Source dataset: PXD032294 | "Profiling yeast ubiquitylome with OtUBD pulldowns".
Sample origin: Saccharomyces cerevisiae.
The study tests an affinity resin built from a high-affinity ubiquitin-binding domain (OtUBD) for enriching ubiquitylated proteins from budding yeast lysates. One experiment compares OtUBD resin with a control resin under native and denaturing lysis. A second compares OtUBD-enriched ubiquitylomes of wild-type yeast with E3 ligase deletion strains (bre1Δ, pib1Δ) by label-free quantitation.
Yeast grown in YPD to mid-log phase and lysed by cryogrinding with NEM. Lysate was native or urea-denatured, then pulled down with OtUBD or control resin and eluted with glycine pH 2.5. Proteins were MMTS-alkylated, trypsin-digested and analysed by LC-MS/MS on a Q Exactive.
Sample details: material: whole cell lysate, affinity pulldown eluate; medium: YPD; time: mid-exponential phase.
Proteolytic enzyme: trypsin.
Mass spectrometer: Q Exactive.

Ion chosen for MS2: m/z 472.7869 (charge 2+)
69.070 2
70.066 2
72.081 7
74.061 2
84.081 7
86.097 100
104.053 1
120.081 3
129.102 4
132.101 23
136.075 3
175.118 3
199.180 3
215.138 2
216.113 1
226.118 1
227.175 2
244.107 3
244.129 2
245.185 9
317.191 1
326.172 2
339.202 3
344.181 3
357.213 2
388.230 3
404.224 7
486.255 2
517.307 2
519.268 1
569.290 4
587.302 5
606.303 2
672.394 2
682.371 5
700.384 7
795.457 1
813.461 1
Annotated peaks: 86.097 is Imm-L/I, 132.101 is y1, 245.185 is y2, 700.384 is b6, 84.081 is Imm-K-17, 682.371 is b6-18, 587.302 is b5, 569.290 is b5-18, 339.202 is b3-18, 344.181 is int IET, 244.129 is b2, 357.213 is b3, 672.394 is a6, 326.172 is int IET-18, 486.255 is b4, 227.175 is y2-18, 215.138 is int TL, 74.061 is Imm-T, 226.118 is b2-18, 813.461 is b7, 795.457 is b7-18
Assignment: DKIETLLI [99%]
Modified residues: none
Elemental formula: C43H77N9O14
Calculated mass: 943.5590 Da
Mass error: +0.3 ppm
Share of listed intensity explained: 79%
Cleavages seen: 6 of 7
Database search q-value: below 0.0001
Protein match: 13 kDa ribonucleoprotein-associated protein (SNU13, P39990)
Organism: Saccharomyces cerevisiae
Stretches of unproven order: D1-K2